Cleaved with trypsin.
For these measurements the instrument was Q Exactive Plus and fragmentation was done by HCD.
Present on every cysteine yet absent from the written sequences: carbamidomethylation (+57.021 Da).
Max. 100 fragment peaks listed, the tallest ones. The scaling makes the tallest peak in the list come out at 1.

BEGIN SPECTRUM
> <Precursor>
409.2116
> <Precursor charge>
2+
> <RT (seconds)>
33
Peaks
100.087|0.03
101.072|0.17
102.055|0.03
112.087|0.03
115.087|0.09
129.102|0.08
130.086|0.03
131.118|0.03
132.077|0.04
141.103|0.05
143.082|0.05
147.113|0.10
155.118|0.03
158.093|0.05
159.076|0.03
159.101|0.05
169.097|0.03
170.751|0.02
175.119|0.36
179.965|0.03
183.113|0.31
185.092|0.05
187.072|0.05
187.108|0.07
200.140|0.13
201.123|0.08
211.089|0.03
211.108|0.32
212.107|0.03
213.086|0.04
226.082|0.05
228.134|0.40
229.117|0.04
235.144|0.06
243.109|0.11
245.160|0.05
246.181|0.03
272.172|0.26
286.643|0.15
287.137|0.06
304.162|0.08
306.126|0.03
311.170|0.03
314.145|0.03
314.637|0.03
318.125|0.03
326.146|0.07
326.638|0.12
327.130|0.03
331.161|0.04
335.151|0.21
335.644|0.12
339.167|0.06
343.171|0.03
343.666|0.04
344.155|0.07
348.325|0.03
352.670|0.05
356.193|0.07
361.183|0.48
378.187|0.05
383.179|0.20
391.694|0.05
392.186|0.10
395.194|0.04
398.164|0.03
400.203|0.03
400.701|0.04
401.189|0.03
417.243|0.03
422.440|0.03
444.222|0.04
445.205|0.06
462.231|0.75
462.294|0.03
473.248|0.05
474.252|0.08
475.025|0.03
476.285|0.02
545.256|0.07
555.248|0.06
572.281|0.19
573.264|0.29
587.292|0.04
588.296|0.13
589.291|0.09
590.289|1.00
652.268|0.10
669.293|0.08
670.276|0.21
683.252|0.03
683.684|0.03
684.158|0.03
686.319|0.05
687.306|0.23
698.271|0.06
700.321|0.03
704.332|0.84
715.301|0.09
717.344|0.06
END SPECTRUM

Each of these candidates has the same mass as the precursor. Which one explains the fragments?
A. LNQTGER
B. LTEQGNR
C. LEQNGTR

Option A, LNQTGER. Ion matches (b and y): 9 for A, 3 for B and 3 for C.

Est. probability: 99%
Annotated peaks: immonium Q at 101.072 | immonium E at 102.055 | immonium R-NH3 at 112.087 | y1-NH3 at 158.093 | int. TG at 159.076 | y1 at 175.119 | int. GE at 187.072 | a2 at 200.140 | b2-NH3 at 211.108 | b2 at 228.134 | int. NQ at 243.109 | y5-H2O^2 at 286.643 | y2-NH3 at 287.137 | y2 at 304.162 | b3-NH3 at 339.167 | y3-H2O at 343.171 | y6-H2O^2 at 343.666 | y3-NH3 at 344.155 | y6^2 at 352.670 | b3 at 356.193 | y3 at 361.183 | prec-H2O^2 at 400.203 | prec-NH3^2 at 400.701 | y4-H2O at 444.222 | y4-NH3 at 445.205 | y4 at 462.231 | y5-H2O at 572.281 | y5-NH3 at 573.264 | y5 at 590.289 | y6-H2O at 686.319 | y6-NH3 at 687.306 | y6 at 704.332